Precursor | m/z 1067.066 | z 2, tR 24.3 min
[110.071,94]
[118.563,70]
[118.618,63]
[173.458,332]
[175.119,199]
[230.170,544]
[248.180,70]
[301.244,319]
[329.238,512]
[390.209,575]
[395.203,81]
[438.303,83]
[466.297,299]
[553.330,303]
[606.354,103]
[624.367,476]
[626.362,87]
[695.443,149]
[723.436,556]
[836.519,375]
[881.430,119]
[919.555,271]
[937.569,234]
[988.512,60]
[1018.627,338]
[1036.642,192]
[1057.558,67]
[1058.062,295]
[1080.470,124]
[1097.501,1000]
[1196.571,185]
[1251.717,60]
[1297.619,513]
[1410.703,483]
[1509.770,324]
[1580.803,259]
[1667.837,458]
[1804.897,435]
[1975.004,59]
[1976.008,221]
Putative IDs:
1. [TMT6plex]-VHSAVITVPAYFNDSQR (99%)
Modifications: a TMT 6/10/11-plex tag on the N-terminus | Share of listed intensity explained: 89% | Bond coverage: 10 of 16 | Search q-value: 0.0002 | Species: Homo sapiens | Observed mass: 2132.117 Da | Order not fixed by the main ion series: P9-D14, S15-Q16
Interpreted peaks:
- y1+, 175.119
- y3+, 390.209
- y9+, 1097.501
- y10+, 1196.571
- y11+, 1297.619
- y12+, 1410.703
- y13+, 1509.770
- y14+, 1580.803
- y15+, 1667.837
- y16+, 1804.897
- b1+, 329.238
- b2+, 466.297
- b3+, 553.330
- b4+, 624.367
- b5+, 723.436
- b6+, 836.519
- b7+, 937.569
- b8+, 1036.642
- y9-NH3+, 1080.470
- b4-H2O+, 606.354
- b7-H2O+, 919.555
- b8-H2O+, 1018.627
- a1+, 301.244
- a2+, 438.303
- a5+, 695.443
- precursor-H2O++, 1058.062
- internal-HSAV, 395.203
- imm H, 110.071
- tag ion, 230.170

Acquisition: Biological source: Homo sapiens. The sample: material: sperm from semen; clinical group: normal. Proteolysis was carried out with trypsin. Acquired on Orbitrap Fusion with HCD.